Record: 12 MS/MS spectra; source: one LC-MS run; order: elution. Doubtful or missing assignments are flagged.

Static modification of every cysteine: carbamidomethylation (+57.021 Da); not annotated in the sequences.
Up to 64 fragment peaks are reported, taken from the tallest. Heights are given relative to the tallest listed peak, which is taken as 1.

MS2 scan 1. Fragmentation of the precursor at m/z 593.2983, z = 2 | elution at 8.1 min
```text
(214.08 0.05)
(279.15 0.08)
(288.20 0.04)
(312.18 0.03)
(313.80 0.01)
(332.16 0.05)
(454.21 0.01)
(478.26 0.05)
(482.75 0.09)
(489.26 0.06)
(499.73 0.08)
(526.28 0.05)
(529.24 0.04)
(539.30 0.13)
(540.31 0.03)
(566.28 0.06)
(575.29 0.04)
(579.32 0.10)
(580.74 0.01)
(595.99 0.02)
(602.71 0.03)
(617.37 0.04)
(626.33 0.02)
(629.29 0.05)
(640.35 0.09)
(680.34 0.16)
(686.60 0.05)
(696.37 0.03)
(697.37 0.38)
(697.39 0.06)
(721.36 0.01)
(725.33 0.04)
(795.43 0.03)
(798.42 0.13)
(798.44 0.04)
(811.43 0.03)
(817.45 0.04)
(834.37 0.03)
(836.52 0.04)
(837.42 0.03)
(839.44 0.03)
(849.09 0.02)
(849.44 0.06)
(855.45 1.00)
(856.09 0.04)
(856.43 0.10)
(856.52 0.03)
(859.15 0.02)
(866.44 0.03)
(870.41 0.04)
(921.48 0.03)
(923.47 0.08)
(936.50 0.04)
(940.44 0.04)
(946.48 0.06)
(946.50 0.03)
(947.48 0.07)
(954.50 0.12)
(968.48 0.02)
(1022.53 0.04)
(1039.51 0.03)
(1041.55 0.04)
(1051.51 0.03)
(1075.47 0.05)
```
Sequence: GSSVGTGTNLHR [99%]
Monoisotopic mass: 1184.5898 Da
Mass error: -6.5 ppm
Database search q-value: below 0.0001
Organism: Homo sapiens
Neutral mass: 1184.582 Da
Order taken from the database: G1-S2, N9-L10, H11-R12
Annotated peaks: b3-H2O 214.08; y2 312.18; y4 539.30; b8-H2O 629.29; y5 640.35; y6-NH3 680.34; y6 697.37; y7 798.42; y8-H2O 837.42; y8 855.45; b10-H2O 856.43; y9-H2O 936.50; y9 954.50; y10 1041.55

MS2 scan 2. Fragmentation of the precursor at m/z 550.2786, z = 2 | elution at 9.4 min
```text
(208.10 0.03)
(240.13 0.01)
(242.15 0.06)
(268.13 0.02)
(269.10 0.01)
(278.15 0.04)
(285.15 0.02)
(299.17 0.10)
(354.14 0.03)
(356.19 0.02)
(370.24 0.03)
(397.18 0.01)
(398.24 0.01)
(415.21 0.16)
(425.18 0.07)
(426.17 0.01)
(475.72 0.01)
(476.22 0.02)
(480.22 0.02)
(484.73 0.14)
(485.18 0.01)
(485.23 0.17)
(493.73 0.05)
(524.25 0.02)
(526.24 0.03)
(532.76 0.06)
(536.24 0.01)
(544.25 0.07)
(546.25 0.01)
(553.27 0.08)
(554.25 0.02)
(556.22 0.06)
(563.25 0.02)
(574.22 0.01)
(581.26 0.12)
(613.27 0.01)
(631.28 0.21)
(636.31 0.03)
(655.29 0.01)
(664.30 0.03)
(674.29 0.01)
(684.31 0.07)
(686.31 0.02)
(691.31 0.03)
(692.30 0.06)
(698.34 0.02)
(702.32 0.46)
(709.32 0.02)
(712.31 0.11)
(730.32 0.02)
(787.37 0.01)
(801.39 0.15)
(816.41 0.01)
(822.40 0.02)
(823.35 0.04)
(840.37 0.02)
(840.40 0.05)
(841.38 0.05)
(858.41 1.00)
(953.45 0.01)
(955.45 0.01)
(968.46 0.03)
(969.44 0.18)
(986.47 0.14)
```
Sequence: LQGHEKEMK [98%]
Monoisotopic mass: 1098.5492 Da
Mass error: -5.9 ppm
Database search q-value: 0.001
Organism: Homo sapiens
Neutral mass: 1098.543 Da
Order taken from the database: H4-E7
Annotated peaks: b2 242.15; y2 278.15; b3 299.17; y8-H2O++ 484.73; y8-NH3++ 485.23; y8++ 493.73; int(HEKE) 524.25; y6 801.39; b7 822.40; y7-H2O 840.40; y7-NH3 841.38; y7 858.41; b8 953.45; y8-H2O 968.46; y8-NH3 969.44; y8 986.47

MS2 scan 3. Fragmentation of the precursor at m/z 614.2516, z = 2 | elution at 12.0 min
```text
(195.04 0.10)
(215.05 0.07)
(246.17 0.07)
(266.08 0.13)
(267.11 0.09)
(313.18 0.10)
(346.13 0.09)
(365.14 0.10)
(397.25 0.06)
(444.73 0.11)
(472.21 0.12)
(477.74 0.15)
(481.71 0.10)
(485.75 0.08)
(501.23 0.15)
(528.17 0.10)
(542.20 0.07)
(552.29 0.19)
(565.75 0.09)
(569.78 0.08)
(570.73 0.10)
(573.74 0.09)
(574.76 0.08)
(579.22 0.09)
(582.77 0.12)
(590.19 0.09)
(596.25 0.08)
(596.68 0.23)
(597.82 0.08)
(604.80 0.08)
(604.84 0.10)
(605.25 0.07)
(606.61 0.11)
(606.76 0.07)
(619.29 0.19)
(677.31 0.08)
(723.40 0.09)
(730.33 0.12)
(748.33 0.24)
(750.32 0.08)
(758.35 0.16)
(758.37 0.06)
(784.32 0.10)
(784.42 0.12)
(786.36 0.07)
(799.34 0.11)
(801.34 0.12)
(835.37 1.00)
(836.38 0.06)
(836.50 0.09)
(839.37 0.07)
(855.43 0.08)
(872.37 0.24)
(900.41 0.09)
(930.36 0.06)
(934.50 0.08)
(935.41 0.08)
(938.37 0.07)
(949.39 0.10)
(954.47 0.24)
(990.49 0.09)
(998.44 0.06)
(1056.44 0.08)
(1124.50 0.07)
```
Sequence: DGGYSEEEDVK [90%]
Monoisotopic mass: 1226.4939 Da
Mass error: -4.3 ppm
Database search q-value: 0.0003
Organism: Homo sapiens
Neutral mass: 1226.489 Da
Order taken from the database: D1-G3, E7-K11
Annotated peaks: int(SEE) 346.13; precursor-H2O++ 605.25; y5 619.29; y6-H2O 730.33; y6 748.33; y7 835.37; y8 998.44

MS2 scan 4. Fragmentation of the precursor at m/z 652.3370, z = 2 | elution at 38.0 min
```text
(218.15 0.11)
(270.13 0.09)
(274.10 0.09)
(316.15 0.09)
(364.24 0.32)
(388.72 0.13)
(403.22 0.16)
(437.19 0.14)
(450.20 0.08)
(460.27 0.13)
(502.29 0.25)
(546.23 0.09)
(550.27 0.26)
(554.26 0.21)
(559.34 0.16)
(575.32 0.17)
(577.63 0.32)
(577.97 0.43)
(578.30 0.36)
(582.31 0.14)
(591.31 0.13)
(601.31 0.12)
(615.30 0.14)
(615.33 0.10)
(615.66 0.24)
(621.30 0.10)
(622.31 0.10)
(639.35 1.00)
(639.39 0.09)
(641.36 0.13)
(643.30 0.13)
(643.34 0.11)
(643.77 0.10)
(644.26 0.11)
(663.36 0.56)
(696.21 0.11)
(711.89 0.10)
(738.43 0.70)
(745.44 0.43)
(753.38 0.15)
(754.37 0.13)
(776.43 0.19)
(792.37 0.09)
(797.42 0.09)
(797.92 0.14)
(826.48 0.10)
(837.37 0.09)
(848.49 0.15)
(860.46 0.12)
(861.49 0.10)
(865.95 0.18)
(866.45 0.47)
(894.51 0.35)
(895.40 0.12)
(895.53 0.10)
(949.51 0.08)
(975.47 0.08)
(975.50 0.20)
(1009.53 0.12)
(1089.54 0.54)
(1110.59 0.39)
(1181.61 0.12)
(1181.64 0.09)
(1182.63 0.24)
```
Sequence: TLNDDSVVEIAK [90%]
Monoisotopic mass: 1302.6667 Da
Mass error: -5.6 ppm
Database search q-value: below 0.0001
Organism: Homo sapiens
Neutral mass: 1302.659 Da
Order taken from the database: T1-L2, S6-V7, E9-I10, A11-K12
Annotated peaks: y2 218.15; y4 460.27; y5 559.34; precursor-H2O++ 643.34; y7 745.44; y8 860.46; y9 975.50; y10 1089.54

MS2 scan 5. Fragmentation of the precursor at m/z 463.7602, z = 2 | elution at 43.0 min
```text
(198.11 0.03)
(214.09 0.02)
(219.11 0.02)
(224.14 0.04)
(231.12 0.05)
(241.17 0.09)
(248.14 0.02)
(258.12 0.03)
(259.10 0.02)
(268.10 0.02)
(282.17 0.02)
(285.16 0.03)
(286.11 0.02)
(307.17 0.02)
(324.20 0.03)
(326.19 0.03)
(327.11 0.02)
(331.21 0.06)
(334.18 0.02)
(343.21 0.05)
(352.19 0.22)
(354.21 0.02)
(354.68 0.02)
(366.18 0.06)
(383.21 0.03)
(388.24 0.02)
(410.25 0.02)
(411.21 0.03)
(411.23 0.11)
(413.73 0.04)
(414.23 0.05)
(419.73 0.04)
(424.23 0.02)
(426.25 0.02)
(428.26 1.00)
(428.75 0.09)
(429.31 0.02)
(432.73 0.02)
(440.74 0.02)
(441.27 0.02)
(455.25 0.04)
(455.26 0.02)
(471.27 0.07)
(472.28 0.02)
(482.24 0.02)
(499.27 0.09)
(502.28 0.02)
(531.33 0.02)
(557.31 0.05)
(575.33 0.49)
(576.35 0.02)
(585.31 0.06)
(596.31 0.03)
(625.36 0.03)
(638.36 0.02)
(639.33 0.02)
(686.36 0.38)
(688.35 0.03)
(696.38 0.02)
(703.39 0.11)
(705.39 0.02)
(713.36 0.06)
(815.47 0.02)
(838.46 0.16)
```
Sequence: ARGVDPVGR [65%]; anything else [35%]
Neutral mass: 925.506 Da
Annotated peaks: b3 285.16; y3 331.21; y4-H2O 410.25; y4-NH3 411.23; y8-NH3++ 419.73; y4 428.26; precursor-NH3++ 455.25; b5-NH3 482.24; b5 499.27; b6 596.31; y8-NH3 838.46

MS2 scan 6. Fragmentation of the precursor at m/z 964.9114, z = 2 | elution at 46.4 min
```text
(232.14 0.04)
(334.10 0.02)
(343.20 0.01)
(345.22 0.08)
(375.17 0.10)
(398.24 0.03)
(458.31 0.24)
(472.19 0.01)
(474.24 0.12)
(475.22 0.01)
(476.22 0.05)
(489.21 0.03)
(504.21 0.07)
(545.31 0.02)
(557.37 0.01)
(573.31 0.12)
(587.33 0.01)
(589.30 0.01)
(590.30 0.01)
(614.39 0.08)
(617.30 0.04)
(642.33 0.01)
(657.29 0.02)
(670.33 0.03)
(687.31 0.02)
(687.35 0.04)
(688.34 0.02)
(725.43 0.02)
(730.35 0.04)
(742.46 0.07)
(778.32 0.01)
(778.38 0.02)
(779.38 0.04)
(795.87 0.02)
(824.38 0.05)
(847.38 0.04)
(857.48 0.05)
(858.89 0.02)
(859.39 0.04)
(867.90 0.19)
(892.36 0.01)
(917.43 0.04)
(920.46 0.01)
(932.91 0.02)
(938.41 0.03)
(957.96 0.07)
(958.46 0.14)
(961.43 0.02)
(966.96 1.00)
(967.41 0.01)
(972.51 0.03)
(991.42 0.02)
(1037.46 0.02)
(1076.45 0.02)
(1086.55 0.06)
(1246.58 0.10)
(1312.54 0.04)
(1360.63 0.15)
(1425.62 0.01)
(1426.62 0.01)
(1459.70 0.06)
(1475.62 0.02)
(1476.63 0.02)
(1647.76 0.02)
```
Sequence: M(+15.99)DAGIICDVCTCELQK [90%]
Monoisotopic mass: 1927.8148 Da
Mass error: -3.4 ppm
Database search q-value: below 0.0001
Organism: Homo sapiens
Neutral mass: 1927.808 Da
Order taken from the database: M1-A3, G4-I5, C7-D8, T11-K16
Annotated peaks: b3 334.10; a5 476.22; b5 504.21; a6 589.30; b6 617.30; y6 778.38; b8 892.36; precursor-CH4SO++ 932.91; y7 938.41; b9 991.42; y8 1037.46; y10 1312.54; y11 1425.62; y11 isotope 1426.62

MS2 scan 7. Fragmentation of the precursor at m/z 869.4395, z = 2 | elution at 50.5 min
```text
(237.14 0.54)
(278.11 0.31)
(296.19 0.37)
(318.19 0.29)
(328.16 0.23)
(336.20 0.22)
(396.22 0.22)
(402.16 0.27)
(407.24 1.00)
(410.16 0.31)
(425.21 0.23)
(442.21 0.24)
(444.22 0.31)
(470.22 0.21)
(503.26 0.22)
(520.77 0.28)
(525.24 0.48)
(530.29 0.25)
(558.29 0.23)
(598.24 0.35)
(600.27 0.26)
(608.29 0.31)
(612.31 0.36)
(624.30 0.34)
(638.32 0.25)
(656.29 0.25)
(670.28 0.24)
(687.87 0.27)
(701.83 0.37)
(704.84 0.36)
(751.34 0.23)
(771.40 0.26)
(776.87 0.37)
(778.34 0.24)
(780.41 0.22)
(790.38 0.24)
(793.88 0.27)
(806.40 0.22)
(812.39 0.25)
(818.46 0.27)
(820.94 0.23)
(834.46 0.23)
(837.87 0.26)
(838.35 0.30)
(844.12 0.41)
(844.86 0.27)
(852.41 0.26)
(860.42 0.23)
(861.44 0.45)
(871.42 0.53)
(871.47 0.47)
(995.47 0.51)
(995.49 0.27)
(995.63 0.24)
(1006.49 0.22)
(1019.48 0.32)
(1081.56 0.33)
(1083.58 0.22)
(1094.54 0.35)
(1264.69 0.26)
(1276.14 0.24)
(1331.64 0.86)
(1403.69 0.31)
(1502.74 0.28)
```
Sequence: HVVAPMVDQSELAWR [90%]
Monoisotopic mass: 1736.8668 Da
Mass error: -1.4 ppm
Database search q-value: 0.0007
Organism: Homo sapiens
Neutral mass: 1736.864 Da
Order taken from the database: H1-V2, P5-D8, Q9-R15
Annotated peaks: b2 237.14; b3-H2O 318.19; b3 336.20; b4 407.24; b8++ 425.21; y12++ 701.83; precursor-H2O++ 860.42; y7-H2O 871.42; y11 1331.64

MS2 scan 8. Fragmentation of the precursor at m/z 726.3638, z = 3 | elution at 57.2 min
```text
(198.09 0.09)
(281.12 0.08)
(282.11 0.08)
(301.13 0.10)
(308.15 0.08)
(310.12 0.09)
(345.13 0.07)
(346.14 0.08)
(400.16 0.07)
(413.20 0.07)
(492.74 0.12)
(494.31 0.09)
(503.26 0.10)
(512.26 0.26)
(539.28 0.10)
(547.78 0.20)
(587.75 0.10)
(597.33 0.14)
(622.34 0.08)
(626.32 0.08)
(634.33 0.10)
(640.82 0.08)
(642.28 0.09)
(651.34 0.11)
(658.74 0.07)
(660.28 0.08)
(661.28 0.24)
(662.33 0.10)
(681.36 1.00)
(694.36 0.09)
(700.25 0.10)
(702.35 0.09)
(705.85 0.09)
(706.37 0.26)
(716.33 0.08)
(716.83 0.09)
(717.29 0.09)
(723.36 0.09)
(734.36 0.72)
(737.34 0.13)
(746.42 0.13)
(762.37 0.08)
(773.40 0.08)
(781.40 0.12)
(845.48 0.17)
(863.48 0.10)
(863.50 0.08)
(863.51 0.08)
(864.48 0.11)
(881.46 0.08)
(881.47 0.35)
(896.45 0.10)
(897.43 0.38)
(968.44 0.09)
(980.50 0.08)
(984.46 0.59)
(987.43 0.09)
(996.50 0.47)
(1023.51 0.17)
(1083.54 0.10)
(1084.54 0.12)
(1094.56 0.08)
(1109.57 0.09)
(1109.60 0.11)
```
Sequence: EIGTHILVCAVSYTTQAGEK [90%]
Monoisotopic mass: 2176.0834 Da
Mass error: -6.4 ppm
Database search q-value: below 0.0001
Organism: Homo sapiens
Neutral mass: 2176.070 Da
Order taken from the database: E1-I6, L7-V8, T14-K20
Annotated peaks: y9++ 492.74; b9-H2O++ 503.26; b9++ 512.26; b10++ 547.78; b11++ 597.33; b6 651.34; y7 734.36; b7-H2O 746.42; b8-H2O 845.48; b8 863.50; y8 897.43; y9 984.46; b9 1023.51; y10 1083.54; y10 isotope 1084.54; b10 1094.56

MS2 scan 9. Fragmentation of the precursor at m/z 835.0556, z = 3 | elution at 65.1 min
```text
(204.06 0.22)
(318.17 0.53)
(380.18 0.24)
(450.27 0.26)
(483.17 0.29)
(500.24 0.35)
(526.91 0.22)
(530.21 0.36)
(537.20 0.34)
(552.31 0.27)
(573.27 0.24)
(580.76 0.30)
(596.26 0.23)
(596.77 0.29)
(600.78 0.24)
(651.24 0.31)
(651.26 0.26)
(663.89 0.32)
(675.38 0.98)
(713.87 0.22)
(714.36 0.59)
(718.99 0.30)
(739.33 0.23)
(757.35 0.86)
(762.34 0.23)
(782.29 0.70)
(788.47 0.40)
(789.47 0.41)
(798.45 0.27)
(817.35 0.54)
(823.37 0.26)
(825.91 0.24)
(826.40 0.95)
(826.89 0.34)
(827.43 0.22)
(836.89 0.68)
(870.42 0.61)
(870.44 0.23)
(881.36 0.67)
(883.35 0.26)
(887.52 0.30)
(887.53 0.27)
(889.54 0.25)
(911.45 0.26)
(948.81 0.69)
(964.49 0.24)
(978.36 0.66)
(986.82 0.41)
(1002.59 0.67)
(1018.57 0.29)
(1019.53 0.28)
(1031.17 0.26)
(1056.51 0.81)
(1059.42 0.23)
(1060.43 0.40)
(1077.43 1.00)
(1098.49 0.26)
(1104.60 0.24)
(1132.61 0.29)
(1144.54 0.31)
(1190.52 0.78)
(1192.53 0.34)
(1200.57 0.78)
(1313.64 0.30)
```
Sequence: SLCHYDDSVLLGSWLQETDHK [90%]
Monoisotopic mass: 2502.1485 Da
Mass error: -1.4 ppm
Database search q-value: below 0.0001
Organism: Homo sapiens
Neutral mass: 2502.145 Da
Order taken from the database: S1-S8, G12-S13, Q16-K21
Annotated peaks: b9-H2O++ 530.21; y10++ 600.78; y12++ 713.87; y6-H2O 739.33; y6 757.35; y7 870.44; b8 978.36; y8 1056.51; b9-H2O 1059.42; b9 1077.43; b10 1190.52; y10 1200.57; y11 1313.64

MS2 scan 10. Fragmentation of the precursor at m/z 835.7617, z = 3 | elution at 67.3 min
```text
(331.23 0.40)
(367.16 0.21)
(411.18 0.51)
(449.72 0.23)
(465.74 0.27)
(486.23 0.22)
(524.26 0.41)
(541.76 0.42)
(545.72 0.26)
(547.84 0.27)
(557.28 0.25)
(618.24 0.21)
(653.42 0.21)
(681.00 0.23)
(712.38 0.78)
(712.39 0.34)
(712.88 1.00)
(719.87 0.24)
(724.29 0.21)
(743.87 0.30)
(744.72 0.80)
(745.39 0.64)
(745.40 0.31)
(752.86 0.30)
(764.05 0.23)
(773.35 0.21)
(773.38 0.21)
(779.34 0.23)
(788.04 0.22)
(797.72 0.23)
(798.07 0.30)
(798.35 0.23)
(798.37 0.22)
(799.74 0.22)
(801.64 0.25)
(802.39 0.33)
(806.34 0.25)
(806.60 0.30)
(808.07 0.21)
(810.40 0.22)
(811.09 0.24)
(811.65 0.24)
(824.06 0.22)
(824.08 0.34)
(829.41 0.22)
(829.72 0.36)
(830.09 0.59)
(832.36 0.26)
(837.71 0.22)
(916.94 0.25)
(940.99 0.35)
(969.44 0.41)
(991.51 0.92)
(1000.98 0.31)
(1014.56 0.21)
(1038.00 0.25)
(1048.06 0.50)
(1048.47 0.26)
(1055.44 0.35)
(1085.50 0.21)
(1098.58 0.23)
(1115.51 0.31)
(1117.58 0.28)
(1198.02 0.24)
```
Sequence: LCHITSGEALPLDHTLETWIAK [90%]
Monoisotopic mass: 2504.2733 Da
Mass error: -4.0 ppm
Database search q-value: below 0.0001
Organism: Homo sapiens
Neutral mass: 2504.263 Da
Order taken from the database: S6-E8, P11-D13, H14-W19, I20-K22
Annotated peaks: y3 331.23; b3 411.18; b8++ 449.72; b4 524.26; b10++ 541.76; y12++ 712.38; y20+++ 744.72; y21+++ 798.07; precursor-NH3+++ 830.09; y17++ 940.99; b9 969.44; y18++ 991.51; y19++ 1048.06; y9 1098.58

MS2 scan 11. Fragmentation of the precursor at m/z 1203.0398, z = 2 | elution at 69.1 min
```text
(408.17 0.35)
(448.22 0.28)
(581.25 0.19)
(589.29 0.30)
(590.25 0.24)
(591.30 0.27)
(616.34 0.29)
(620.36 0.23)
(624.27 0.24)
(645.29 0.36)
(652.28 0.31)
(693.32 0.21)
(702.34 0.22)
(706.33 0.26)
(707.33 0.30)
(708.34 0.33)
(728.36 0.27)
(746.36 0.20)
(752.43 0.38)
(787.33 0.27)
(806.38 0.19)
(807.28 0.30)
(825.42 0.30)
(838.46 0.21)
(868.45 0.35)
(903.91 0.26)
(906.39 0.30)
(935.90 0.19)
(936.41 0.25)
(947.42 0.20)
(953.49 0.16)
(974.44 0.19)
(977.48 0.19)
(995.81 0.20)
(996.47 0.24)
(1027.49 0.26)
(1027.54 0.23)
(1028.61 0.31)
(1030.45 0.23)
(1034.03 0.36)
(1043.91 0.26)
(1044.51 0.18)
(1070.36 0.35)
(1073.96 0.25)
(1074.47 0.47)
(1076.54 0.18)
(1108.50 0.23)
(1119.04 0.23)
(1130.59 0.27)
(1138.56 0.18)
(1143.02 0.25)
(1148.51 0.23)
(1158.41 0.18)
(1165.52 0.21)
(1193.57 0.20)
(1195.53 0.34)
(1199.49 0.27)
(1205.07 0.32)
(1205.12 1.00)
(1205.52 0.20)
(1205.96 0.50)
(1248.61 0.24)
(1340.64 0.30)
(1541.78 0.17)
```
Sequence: FLVCADCEIGPIGWHCLDDK [90%]
Monoisotopic mass: 2404.0650 Da
Mass error: +0.0 ppm
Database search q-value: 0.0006
Organism: Homo sapiens
Neutral mass: 2404.065 Da
Order taken from the database: F1-A5, C7-I9, P11-I12, G13-W14, H15-K20
Annotated peaks: b5 591.30; b6 706.33; y6 787.33; y8 1030.45; b9 1108.50; b10 1165.52

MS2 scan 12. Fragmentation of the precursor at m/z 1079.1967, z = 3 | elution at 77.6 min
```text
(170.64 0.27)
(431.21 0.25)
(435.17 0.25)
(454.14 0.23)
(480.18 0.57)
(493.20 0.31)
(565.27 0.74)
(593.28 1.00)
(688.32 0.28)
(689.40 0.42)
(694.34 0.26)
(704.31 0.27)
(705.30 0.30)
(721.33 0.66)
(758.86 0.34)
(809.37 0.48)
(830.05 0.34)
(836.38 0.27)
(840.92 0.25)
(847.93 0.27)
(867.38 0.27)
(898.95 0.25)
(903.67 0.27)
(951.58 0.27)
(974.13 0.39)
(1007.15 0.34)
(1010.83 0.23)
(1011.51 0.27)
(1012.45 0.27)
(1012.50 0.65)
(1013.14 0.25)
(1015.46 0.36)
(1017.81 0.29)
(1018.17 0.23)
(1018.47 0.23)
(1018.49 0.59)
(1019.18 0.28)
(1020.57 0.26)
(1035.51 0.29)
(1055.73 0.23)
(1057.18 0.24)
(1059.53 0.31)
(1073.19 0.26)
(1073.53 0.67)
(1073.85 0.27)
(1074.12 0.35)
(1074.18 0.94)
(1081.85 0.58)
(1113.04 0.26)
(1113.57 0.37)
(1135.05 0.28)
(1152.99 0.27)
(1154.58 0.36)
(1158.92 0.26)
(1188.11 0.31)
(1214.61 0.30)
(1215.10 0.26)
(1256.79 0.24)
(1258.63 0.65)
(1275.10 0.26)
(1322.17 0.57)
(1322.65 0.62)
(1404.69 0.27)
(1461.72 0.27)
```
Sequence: AIMNYQSGFSLVMNHPACVNEIALSLNNK [60%]; anything else [40%]
Neutral mass: 3234.568 Da
Annotated peaks: int(NYQS) 493.20; b5 593.28; b6-NH3 704.31; b6 721.33; y26+++ 974.13; b9 1012.45; y18++ 1012.50; precursor-H2O+++ 1073.19; precursor-NH3+++ 1073.53; y22++ 1214.61; y24++ 1322.17

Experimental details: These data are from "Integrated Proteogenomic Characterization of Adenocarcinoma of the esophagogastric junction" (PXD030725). This one is from Homo sapiens. Tissue ground under liquid nitrogen, lysed, TCA precipitated, trypsin digested; phosphopeptides enriched by IMAC; nanoElute reversed-phase gradient, timsTOF Pro in PASEF mode. Sample details: material: esophagogastric junction tissue. Enzyme used for proteolysis: trypsin.